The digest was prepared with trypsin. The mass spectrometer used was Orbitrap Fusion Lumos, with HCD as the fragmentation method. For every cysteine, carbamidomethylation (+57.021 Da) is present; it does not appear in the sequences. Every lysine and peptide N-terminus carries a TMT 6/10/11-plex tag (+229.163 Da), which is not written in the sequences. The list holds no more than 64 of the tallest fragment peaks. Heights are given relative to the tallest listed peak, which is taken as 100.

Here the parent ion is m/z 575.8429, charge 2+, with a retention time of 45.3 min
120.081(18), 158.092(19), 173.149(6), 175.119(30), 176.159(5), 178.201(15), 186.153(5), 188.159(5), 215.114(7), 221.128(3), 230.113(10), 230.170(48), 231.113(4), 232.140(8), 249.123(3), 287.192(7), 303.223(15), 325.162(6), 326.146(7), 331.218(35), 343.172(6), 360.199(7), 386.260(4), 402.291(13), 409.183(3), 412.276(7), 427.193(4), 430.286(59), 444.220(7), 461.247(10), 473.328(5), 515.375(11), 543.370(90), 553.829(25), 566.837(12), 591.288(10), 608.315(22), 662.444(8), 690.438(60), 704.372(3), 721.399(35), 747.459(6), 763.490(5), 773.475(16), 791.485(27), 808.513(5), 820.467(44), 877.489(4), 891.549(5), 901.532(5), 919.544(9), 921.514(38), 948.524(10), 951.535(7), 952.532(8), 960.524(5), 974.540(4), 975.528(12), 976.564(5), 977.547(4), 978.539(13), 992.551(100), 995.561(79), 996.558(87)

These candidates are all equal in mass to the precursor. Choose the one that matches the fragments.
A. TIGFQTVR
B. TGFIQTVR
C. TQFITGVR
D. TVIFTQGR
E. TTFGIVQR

D, which is TVIFTQGR. Matching b and y ions: 5 for A, 5 for B, 5 for C, 14 for D and 4 for E.

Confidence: high
Ions assigned: 120.081 [imm. F]; 158.092 [y1-NH3]; 175.119 [y1]; 215.114 [y2-NH3]; 221.128 [FT-CO internal]; 230.113 [TQ internal]; 230.170 [cleaved tag]; 231.113 [FT-H2O internal]; 232.140 [y2]; 249.123 [FT internal]; 303.223 [a1]; 331.218 [b1]; 343.172 [y3-NH3]; 360.199 [y3]; 402.291 [a2]; 412.276 [b2-H2O]; 430.286 [b2]; 444.220 [y4-NH3]; 461.247 [y4]; 515.375 [a3]; 543.370 [b3]; 566.837 [parent-H2O 2+]; 591.288 [y5-NH3]; 608.315 [y5]; 662.444 [a4]; 690.438 [b4]; 704.372 [y6-NH3]; 721.399 [y6]; 763.490 [a5]; 773.475 [b5-H2O]; 791.485 [b5]; 820.467 [y7]; 891.549 [a6]; 901.532 [b6-H2O]; 919.544 [b6]; 976.564 [b7]